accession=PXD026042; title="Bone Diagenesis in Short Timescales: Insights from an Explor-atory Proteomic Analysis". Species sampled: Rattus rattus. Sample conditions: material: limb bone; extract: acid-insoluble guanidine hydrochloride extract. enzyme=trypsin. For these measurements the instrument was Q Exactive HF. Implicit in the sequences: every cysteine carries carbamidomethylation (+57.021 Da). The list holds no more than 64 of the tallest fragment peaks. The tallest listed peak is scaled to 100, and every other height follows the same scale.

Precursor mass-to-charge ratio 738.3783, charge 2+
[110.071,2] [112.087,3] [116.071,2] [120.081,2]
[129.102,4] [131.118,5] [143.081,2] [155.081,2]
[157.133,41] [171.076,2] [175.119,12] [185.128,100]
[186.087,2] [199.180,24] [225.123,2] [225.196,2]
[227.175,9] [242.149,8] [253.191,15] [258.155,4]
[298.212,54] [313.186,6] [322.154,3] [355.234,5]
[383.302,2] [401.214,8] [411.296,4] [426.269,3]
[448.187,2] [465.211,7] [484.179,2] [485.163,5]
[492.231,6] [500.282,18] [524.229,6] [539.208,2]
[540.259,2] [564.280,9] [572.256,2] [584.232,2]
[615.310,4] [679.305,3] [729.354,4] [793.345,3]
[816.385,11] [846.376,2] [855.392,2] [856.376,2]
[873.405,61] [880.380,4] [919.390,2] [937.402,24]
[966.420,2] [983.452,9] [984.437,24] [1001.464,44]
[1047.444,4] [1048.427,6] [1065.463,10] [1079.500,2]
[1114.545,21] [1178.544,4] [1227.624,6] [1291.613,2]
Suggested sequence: ALLIQGSNDVE[+14.0157]M[+15.9949]R (probable)
Modifications: methylation on E11 and oxidation on M12 | Elemental formula: C61H106N18O22S | Monoisotopic mass: 1474.7450 Da | Explained intensity: 83% | Protein match: Collagen alpha-1(II) chain (Col2a1, P05539) | Location: 1342-1354 | Observed mass: 1474.742 Da | Stretches of unproven order: A1-L2
Assignments: b2 = 185.128; y8-CH4SO = 873.405; b3 = 298.212; y9-CH4SO = 1001.464; a2 = 157.133; y8 = 937.402; internal LL-CO = 199.180; y10-CH4SO = 1114.545; y4-CH4SO = 500.282; y1 = 175.119; y7-CH4SO = 816.385; y9 = 1065.463; y4 = 564.280; internal LL = 227.175; y3-CH4SO = 401.214; internal IQ = 242.149; y3 = 465.211; y9-H2O++ = 524.229; y9-NH3 = 1048.427; y11-CH4SO = 1227.624; internal LIQ = 355.234; y10 = 1178.544; y7 = 880.380; y5-CH4SO = 615.310; y6-CH4SO = 729.354; y9-H2O = 1047.444; y2-CH4SO = 258.155; b4 = 411.296; y5 = 679.305; y2 = 322.154; y6 = 793.345; imm R-NH3 = 112.087; a4 = 383.302; internal QG = 186.087; y8-H2O = 919.390; y3-NH3 = 448.187